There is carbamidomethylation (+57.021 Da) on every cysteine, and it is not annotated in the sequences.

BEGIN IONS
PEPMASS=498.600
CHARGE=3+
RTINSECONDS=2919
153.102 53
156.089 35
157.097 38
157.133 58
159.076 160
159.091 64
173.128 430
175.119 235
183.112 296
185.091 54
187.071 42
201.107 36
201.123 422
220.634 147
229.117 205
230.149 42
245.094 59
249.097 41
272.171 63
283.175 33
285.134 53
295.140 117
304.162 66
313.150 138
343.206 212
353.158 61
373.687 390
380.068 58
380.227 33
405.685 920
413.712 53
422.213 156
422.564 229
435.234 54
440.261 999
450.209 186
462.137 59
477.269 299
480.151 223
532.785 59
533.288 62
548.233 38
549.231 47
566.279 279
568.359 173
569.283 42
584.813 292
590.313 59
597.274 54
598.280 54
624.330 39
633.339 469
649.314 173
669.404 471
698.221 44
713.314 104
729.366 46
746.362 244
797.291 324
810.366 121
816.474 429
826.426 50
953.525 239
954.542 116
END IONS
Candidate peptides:
1. LDPSQHFTKPPAR	99%
Mods: none; Molecular formula: C67H104N20O19; Share of listed intensity explained: 53%; Backbone bonds with an ion: 9 of 12; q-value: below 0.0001; Measured neutral mass: 1492.778 Da
Peak labels: y4 440.261; y6 669.404; y11++ 633.339; y7 816.474; a2 201.123; y8++ 477.269; y10++ 584.813; y8 953.525; y1 175.119; y11+++ 422.564; y3 343.206; b2 229.117; int PSQH 450.209; y5 568.359; y4++ 220.634; int PSQ 313.150; int PSQ-H2O 295.140; y9-NH3++ isotope 533.288; int SQH 353.158; y9-NH3++ 532.785; int PS 185.091; int PSQHF 597.274; int HF 285.134; int TK 230.149; y11-H2O++ 624.330; int PS-CO 157.097
Further peaks fit a co-eluting peptide: GEPM[Oxidation]MYPR, 2+, precursor 498.72. Ions: b2 187.071; y2 272.171; y3 435.234; y4 566.279; y5 713.314; y6 810.366

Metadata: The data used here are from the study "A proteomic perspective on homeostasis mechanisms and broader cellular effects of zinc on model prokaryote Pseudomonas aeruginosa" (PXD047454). Sampled organism(s): Pseudomonas aeruginosa PAO1. Sample conditions: material: cells; medium: M9 minimal medium; time: 16 h (mid-log phase). Cleaved with trypsin. Run on Q Exactive.